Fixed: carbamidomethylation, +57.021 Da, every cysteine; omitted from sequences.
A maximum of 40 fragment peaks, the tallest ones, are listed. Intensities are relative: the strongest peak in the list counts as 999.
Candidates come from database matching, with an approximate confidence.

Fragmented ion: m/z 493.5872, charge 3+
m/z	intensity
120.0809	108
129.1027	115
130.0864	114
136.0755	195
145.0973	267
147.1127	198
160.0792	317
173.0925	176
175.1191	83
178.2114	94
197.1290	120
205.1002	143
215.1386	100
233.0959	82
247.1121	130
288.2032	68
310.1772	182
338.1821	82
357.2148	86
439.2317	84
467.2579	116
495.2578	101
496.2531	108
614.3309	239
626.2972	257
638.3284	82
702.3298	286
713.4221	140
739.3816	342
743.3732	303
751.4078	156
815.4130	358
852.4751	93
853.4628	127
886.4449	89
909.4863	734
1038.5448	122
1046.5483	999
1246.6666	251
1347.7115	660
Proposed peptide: MTSLHGILMNAYK
Chance of being right: 0.99
Mods: none
Theoretical neutral mass: 1477.7421 Da
Mass error: -1.6 ppm
Matched intensity: 57%
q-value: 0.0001
Source protein: Protein argonaute-2-like (LOC113497680, A0A7E5VYF7)
Neutral mass: 1477.740 Da
Marked peaks: 147.1127 -> y1, 310.1772 -> y2, 495.2578 -> y4, 626.2972 -> y5, 739.3816 -> y6, 852.4751 -> y7, 909.4863 -> y8, 1046.5483 -> y9, 1246.6666 -> y11, 1347.7115 -> y12, 233.0959 -> b2, 853.4628 -> b8, 129.1027 -> y1-H2O, 130.0864 -> y1-NH3, 205.1002 -> a2, 338.1821 -> int SLH, 439.2317 -> int TSLH, 136.0755 -> imm Y

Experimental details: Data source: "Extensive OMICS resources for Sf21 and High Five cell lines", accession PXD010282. Organisms in this study: Spodoptera frugiperda and Trichoplusia ni. Experimental condition: strain: High Five; material: cells; extract: tryptic peptides, high pH reversed-phase prefractionated; method: MaxQuant Andromeda peak list, HCD FTMS. Digestion protease: trypsin. Where isotope peaks gave a fragment's charge, it was converted to its singly charged m/z.